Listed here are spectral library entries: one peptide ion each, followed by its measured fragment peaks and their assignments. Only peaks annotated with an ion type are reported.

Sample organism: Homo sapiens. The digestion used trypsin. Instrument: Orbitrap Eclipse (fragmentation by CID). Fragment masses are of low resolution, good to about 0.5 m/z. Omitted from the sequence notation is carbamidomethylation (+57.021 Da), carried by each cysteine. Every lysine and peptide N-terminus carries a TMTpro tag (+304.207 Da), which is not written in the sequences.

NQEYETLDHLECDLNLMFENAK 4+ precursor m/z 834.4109
(451.3, 40) [y1] (452.3, 9) [y1 M+1]
(522.3, 19) [y2] (523.3, 8) [y2 M+1]
(636.4, 19) [y3] (637.4, 7) [y3 M+1]
(748.4, 15) [y4-NH3] (749.4, 6) [y4-NH3 M+1]
(765.1, 100) [y4 or b16+++] (774.8, 42) [b10++]
(895.5, 13) [y5-NH3] (896.7, 8) [y5-NH3 M+1]
(912.6, 16) [y5] (1033.0, 14) [b14++]
(1043.5, 6) [y6] (1090.2, 24) [b15++]
(1146.7, 32) [b16++] (1212.3, 38) [b17++]
Posterior probability: 99%

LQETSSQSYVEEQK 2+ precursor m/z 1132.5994
(390.3, 10) [a1] (418.3, 33) [b1]
(451.4, 38) [y1] (546.4, 25) [b2]
(562.3, 12) [y2-NH3] (579.4, 37) [y2]
(647.4, 7) [a3] (675.4, 43) [b3]
(690.4, 17) [y3-H2O] (708.5, 45) [y3]
(776.5, 36) [b4] (819.5, 19) [y4-H2O]
(837.5, 99) [y4] (838.5, 11) [y4 M+1]
(845.5, 13) [b5-H2O] (863.4, 30) [b5]
(932.5, 17) [b6-H2O] (936.5, 73) [y5]
(937.6, 10) [y5 M+1] (950.5, 26) [b6]
(951.5, 19) [b6 M+1] (1060.5, 33) [b7-H2O]
(1078.6, 63) [b7] (1079.5, 15) [b7 M+1]
(1099.6, 48) [y6] (1100.5, 26) [y6 M+1]
(1147.6, 13) [b8-H2O] (1165.6, 35) [b8]
(1186.6, 73) [y7] (1187.5, 19) [y7 M+1]
(1297.7, 12) [y8-NH3] (1300.7, 11) [a9]
(1310.7, 40) [b9-H2O] (1314.7, 24) [y8]
(1328.7, 43) [b9] (1329.6, 10) [b9 M+1]
(1383.7, 7) [y9-H2O] (1401.7, 43) [y9]
(1402.7, 10) [y9 M+1] (1427.8, 100) [b10]
(1428.8, 24) [b10 M+1] (1488.8, 48) [y10]
(1489.7, 17) [y10 M+1] (1556.8, 74) [b11]
(1557.8, 19) [b11 M+1] (1589.8, 63) [y11]
(1590.8, 14) [y11 M+1] (1685.8, 57) [b12]
(1686.8, 20) [b12 M+1] (1700.8, 7) [y12-H2O]
(1718.9, 35) [y12] (1719.8, 9) [y12 M+1]
(1813.9, 50) [b13] (1814.9, 15) [b13 M+1]
(1828.9, 8) [y13-H2O] (1829.9, 25) [y13-NH3]
(1830.9, 11) [y13-NH3 M+1] (1846.8, 36) [y13]
(1847.9, 14) [y13 M+1]
Posterior probability: 99%

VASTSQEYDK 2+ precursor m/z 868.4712
(376.3, 11) [a1] (404.3, 40) [b1]
(434.2, 5) [y1-NH3] (451.3, 65) [y1]
(452.4, 5) [y1 M+1] (475.3, 18) [b2]
(562.4, 12) [b3] (566.4, 20) [y2]
(645.3, 5) [b4-H2O] (663.4, 15) [b4]
(729.4, 34) [y3] (730.5, 9) [y3 M+1]
(732.5, 4) [b5-H2O] (750.4, 7) [b5]
(840.4, 64) [y4-H2O] (850.5, 28) [a6]
(858.5, 9) [y4] (859.7, 27) [precursor-H2O++]
(860.4, 5) [b6-H2O] (878.5, 7) [b6]
(986.6, 8) [y5] (1007.5, 33) [b7]
(1008.6, 6) [b7 M+1] (1073.5, 21) [y6]
(1074.6, 6) [y6 M+1] (1170.6, 17) [b8]
(1171.5, 4) [b8 M+1] (1174.5, 17) [y7]
(1175.6, 5) [y7 M+1] (1261.6, 29) [y8]
(1262.6, 7) [y8 M+1] (1285.6, 100) [b9]
(1286.7, 26) [b9 M+1] (1332.6, 70) [y9]
(1333.7, 20) [y9 M+1]
Posterior probability: 99%

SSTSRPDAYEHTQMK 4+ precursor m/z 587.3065
(406.3, 10) [y4++] (412.4, 23) [b5++]
(451.3, 53) [y1] (452.3, 8) [y1 M+1]
(512.7, 53) [b11+++] (518.4, 68) [b7++]
(546.3, 90) [b12+++] (554.0, 5) [b8++]
(582.4, 36) [y2] (583.3, 4) [y2 M+1]
(632.8, 29) [b14+++] (635.4, 8) [b9++]
(656.5, 22) [y8++] (692.4, 5) [y3-H2O]
(693.5, 12) [y3-NH3] (700.0, 90) [b10++]
(710.4, 31) [y3] (711.4, 9) [y3 M+1]
(762.6, 20) [y10++] (768.6, 100) [b11++]
(805.4, 6) [b5-H2O] (811.4, 12) [y4]
(812.4, 7) [y4 M+1] (819.1, 14) [b12++]
Posterior probability: 99%